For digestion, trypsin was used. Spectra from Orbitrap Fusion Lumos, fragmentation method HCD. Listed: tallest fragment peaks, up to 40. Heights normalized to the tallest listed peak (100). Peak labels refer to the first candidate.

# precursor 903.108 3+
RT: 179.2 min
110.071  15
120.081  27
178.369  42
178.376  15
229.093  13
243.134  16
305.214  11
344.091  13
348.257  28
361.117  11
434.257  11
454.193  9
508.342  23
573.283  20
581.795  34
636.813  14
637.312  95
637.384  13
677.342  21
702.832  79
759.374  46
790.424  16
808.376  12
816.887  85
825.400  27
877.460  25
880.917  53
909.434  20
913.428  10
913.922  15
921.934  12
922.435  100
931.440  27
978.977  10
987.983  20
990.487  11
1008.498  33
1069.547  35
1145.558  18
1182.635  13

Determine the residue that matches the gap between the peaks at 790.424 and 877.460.
That is a gap of 87.036, so it matches serine (S) (residue mass 87.032).

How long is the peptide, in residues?
20 amino acid residues.

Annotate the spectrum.
110.071 immonium H
229.093 int NN
243.134 int LE
305.214 whole tag
361.117 y3-17
434.257 b1
573.283 b7^2
637.312 b8^2
677.342 b3
702.832 b9^2
759.374 b10^2
790.424 b4
808.376 b11-17^2
816.887 b11^2
877.460 b5
880.917 b12^2
922.435 b13-18^2
931.440 b13^2
978.977 b14-18^2
987.983 b14^2
990.487 b6-18
1008.498 b6
1145.558 b7

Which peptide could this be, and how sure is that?
(+304.21)-EENLSMHQMLDQTLLELNNM (secure)

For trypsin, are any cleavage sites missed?
None were missed.

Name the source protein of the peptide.
Isoform 2 of Tropomyosin alpha-1 chain (Tpm1, P58771-2), residues 265 to 284; number of other genes with the same peptide: 2.

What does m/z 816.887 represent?
Peak m/z 816.887 -> b11^2: the first 11 residues (EENLSMHQMLD), charge 2+.